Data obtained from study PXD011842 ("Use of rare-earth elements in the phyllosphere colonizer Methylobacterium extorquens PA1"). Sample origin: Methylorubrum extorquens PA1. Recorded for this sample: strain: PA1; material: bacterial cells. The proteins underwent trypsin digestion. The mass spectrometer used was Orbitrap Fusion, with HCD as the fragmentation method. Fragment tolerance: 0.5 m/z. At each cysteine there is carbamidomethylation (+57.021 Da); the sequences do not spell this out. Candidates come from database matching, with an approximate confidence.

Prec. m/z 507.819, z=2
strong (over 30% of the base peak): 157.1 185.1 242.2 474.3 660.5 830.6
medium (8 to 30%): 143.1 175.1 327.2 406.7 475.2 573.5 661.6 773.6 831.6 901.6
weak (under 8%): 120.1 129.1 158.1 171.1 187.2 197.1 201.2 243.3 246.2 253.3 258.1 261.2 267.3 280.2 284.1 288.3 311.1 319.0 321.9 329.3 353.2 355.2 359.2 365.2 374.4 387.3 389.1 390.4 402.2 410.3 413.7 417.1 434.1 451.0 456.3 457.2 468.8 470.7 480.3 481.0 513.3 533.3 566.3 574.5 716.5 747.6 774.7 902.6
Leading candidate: LAGLSVSVLR, 99%
Mods: none
Theoretical neutral mass: 1013.6233 Da
Precursor neutral mass: 1013.623 Da
Order not fixed by the main ion series: S7-V8
Fragment ions: y1 = 175.1, y2 = 288.3, y4 = 474.3, y5 = 573.5, y6 = 660.5, y7 = 773.6, y8 = 830.6, y9 = 901.6, b2 = 185.1, b3 = 242.2, y8-18^2 = 406.7, a4 = 327.2, a2 or y1-18 = 157.1, y4 iso1 = 475.2, y5 iso1 = 574.5, y6 iso1 = 661.6, y7 iso1 = 774.7, y8 iso1 = 831.6, y9 iso1 = 902.6